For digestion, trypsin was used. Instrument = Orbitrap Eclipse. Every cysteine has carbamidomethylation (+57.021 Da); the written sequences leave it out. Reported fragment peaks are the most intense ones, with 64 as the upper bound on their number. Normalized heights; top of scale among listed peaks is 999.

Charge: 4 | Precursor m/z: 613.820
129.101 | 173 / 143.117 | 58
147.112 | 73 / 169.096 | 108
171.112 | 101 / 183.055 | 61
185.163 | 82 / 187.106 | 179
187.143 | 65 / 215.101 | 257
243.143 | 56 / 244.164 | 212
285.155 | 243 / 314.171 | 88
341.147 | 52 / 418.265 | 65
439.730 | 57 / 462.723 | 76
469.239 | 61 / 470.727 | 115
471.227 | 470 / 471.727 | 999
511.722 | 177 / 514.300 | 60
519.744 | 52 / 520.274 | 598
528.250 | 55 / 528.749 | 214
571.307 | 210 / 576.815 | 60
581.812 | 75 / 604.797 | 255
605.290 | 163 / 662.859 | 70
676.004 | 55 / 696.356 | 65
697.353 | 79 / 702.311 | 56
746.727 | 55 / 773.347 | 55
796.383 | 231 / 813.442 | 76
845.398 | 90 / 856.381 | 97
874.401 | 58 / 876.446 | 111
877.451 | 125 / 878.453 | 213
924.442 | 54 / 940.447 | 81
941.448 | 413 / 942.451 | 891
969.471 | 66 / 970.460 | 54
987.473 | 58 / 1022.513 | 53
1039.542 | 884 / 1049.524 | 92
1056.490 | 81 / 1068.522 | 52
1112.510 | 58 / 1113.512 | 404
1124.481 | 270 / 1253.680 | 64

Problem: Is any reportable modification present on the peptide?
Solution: No, nothing to report.

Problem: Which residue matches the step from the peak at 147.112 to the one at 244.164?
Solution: For a gap of 97.052, the match is proline (P), with residue mass 97.053.

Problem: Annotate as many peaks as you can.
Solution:
129.101	y1-H2O
147.112	y1
187.106	y3++
215.101	b2
244.164	y2
314.171	b3
341.147	PEN internal
469.239	PENK internal
520.274	y9++
571.307	y5
576.815	y10++
662.859	y12++
676.004	y18+++
746.727	y20+++
813.442	y7
1022.513	y9-NH3
1039.542	y9
1253.680	y11

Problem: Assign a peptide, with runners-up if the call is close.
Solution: VDVINKESNEATIPENKPTEPK
Probability: 99%
Also possible: none close
Looks chimeric with: IGNPM[+15.9949]DYGTLK (2+), giving b2 171.112, b3 285.155, y4 418.265, y6 696.356, y8 940.447